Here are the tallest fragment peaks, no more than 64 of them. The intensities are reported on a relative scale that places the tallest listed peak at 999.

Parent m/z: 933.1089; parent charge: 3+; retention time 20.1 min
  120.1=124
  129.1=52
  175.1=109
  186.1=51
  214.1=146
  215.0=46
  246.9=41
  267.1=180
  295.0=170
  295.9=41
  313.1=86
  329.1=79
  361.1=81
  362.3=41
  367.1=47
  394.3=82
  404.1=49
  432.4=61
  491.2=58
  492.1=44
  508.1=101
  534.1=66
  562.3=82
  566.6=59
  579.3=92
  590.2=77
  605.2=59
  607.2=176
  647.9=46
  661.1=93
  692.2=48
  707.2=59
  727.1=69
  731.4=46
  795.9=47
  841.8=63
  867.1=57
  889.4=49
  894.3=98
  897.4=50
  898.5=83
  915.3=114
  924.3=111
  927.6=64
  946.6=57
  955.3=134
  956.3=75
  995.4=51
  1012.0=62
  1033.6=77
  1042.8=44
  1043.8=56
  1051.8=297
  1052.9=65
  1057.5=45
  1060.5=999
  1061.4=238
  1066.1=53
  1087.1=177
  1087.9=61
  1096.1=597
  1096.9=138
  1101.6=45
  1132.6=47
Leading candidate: FFVNVAPINNSNSSSSHTTTSSNTQR (prob. 0.99)
Chemical formula: C116H181N37O44
Precursor error: -0.5 ppm
Explained intensity: 54%
Backbone bonds with an ion: 14 of 25
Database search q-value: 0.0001
From protein: Transcription factor E2f1 (E2f1, Q27368)
Species: Drosophila melanogaster
Precursor neutral mass: 2796.305 Da
Fragment annotation: immonium F at 120.1; y1 at 175.1; a2 at 267.1; b2 at 295.0; b3 at 394.3; y3 at 404.1; b4-NH3 at 491.2; b4 at 508.1; a5 at 579.3; b5-NH3 at 590.2; y5 at 605.2; b5 at 607.2; b6-NH3 at 661.1; y6 at 692.2; y8 at 894.3; y17^2+ at 898.5; y18^2+ at 955.3; y9 at 995.4; y19^2+ at 1012.0; y20^2+ at 1060.5; y21-H2O^2+ at 1087.1; y21^2+ at 1096.1

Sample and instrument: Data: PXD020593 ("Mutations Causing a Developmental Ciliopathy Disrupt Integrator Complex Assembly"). The study's record names Drosophila melanogaster and Homo sapiens. Sample conditions: strain: S2. The peptides result from digestion with trypsin. The experiment used Orbitrap Fusion as its mass spectrometer. The fragment scans are low resolution (about ±0.5 m/z).